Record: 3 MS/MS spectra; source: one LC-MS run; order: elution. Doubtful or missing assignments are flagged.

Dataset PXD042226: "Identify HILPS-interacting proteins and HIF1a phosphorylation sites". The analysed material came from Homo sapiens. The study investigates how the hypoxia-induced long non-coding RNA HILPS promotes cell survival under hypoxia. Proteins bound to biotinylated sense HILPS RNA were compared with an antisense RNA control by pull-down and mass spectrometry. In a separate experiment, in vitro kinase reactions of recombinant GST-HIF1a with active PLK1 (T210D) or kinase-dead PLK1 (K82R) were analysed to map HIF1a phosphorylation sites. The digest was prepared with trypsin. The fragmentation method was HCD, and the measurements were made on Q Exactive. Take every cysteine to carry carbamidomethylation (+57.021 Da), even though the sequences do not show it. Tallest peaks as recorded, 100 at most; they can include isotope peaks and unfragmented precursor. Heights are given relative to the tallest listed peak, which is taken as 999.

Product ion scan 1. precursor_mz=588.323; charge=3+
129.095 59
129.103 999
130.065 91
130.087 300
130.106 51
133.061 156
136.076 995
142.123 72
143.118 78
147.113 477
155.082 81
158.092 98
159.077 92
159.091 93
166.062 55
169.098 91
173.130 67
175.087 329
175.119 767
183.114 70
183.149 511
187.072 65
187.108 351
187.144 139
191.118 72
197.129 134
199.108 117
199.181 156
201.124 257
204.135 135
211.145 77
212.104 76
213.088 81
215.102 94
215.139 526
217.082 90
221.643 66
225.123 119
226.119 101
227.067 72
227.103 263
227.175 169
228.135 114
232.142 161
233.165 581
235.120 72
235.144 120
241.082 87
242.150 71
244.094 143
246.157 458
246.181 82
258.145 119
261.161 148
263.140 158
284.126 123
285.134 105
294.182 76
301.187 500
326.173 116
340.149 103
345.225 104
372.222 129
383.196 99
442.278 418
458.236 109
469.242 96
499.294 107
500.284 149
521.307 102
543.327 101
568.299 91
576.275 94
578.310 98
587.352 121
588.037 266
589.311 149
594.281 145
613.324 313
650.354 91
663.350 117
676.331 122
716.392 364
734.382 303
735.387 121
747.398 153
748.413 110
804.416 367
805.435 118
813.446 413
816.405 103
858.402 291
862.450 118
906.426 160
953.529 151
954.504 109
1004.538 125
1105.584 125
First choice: LFLFHTSLPIAEAPGK plus a sodium ion in place of a proton (+21.982 Da), site not determined
Match probability: 0.90
Labelled peaks: 129.103 = y1-H2O | 233.165 = a2 | 301.187 = y3 | 147.113 = y1 | 804.416 = y8 | 187.108 = y2-NH3 | 613.324 = y12-NH3²⁺ | 130.087 = y1-NH3 | 261.161 = b2 | 594.281 = y6 | 204.135 = y2 | 372.222 = y4 | 1004.538 = y10 | 1105.584 = y11 | 521.307 = b4 | 226.119 = internal APG | 576.275 = y6-H2O | 130.106 = y1-H2O M+1

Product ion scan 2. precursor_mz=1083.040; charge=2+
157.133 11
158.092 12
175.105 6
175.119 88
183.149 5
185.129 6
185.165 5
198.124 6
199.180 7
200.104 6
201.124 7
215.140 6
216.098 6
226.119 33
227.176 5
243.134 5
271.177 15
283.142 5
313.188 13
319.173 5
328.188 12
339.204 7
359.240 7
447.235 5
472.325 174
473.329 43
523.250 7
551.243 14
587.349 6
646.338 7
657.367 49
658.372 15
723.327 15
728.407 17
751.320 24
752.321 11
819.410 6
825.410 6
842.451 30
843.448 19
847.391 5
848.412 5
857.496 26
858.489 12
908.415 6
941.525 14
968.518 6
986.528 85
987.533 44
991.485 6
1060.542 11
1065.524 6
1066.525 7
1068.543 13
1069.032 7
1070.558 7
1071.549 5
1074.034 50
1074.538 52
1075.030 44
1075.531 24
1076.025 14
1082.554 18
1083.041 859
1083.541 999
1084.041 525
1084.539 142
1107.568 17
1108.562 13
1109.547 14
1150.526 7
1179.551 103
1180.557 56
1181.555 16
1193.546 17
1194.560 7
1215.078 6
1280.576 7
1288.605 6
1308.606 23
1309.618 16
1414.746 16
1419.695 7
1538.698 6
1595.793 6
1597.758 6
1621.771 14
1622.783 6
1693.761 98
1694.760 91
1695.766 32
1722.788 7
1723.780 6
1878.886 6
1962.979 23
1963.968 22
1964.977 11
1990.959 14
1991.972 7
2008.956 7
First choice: IAQSEAELISDEAQADLALR + a sodium ion in place of a proton (+21.982 Da) (site open)
Match probability: 0.90
Labelled peaks: 1083.541 = prec²⁺ M+1 | 1083.041 = prec²⁺ | 1084.041 = prec²⁺ M+2 | 472.325 = y4 | 1084.539 = prec²⁺ M+3 | 1179.551 = b11 | 1693.761 = b16 | 1694.760 = b16 M+1 | 175.119 = y1 | 986.528 = y9 | 1180.557 = b11 M+1 | 1074.538 = prec-H2O²⁺ M+1 | 1074.034 = prec-H2O²⁺ | 1075.030 = prec-H2O²⁺ M+2 | 987.533 = y9 M+1 | 473.329 = y4 M+1 | 1695.766 = b16 M+2 | 1075.531 = prec-H2O²⁺ M+3 | 751.320 = b7 | 1308.606 = b12 | 1181.555 = b11 M+2 | 1309.618 = b12 M+1 | 1414.746 = y13 | 723.327 = a7 | 271.177 = y2-NH3 | 551.243 = b5 | 1990.959 = b19 | 313.188 = b3 | 158.092 = y1-NH3 | 752.321 = b7 M+1 | 157.133 = a2 | 523.250 = a5 | 1991.972 = b19 M+1 | 199.180 = internal LI-CO | 359.240 = y3 | 201.124 = internal IS | 200.104 = internal AQ | 587.349 = y5 | 185.129 = b2 | 216.098 = internal QS | 215.140 = internal EL-CO | 968.518 = y9-H2O | 243.134 = internal EL | 847.391 = b8-NH3 | 227.176 = internal LI

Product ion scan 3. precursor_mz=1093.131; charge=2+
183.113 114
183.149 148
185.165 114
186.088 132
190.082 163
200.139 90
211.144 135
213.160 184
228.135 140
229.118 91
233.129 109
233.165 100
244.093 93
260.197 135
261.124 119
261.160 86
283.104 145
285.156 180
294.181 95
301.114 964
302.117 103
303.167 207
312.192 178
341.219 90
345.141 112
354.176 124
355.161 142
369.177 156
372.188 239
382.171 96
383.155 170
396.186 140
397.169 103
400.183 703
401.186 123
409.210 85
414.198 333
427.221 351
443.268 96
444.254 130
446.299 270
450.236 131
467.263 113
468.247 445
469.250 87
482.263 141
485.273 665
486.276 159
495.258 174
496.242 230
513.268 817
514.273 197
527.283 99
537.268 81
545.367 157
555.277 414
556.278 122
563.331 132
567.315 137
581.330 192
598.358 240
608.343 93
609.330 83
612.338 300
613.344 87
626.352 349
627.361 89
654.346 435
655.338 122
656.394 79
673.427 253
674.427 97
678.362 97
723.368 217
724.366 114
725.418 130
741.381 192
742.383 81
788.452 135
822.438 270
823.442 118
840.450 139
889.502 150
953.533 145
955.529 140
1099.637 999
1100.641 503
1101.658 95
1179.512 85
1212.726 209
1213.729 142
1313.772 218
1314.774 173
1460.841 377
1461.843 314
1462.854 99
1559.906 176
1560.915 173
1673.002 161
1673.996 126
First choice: LN(deam)GQVLVFTLPLTDQVSVIK
Match probability: 0.80
Other candidates: LNGQ(deam)VLVFTLPLTDQVSVIK - 0.15
The doubt is over which residue is modified.
Labelled peaks for the first candidate: 1099.637 = y10 | 301.114 = internal N(deam)GQ | 513.268 = b5 | 400.183 = internal N(deam)GQV | 485.273 = a5 | 1100.641 = y10 M+1 | 654.346 = internal PLTDQV | 555.277 = internal PLTDQ | 1460.841 = y13 | 427.221 = internal PLTD | 626.352 = b6 | 414.198 = b4 | 1461.843 = y13 M+1 | 446.299 = y4 | 673.427 = y6 | 598.358 = a6 | 496.242 = b5-NH3 | 1313.772 = y12 | 1212.726 = y11 | 514.273 = b5 M+1 | 285.156 = internal GQV | 312.192 = internal TLP | 1559.906 = y14 | 495.258 = b5-H2O | 1314.774 = y12 M+1 | 1560.915 = y14 M+1 | 1673.002 = y15 | 486.276 = a5 M+1 | 545.367 = y5 | 889.502 = y8 | 1213.729 = y11 M+1 | 396.186 = b4-H2O | 955.529 = b9-H2O | 260.197 = y2 | 788.452 = y7 | 725.418 = b7 | 1673.996 = y15 M+1 | 401.186 = internal N(deam)GQV M+1 | 556.278 = internal PLTDQ M+1 | 345.141 = internal TDQ | 302.117 = internal N(deam)GQ M+1 | 397.169 = b4-NH3 | 1462.854 = y13 M+2 | 674.427 = y6 M+1 | 294.181 = internal TLP-H2O | 608.343 = b6-H2O | 229.118 = b2 | 341.219 = internal QVL | 627.361 = b6 M+1 | 609.330 = b6-NH3 | 656.394 = y6-NH3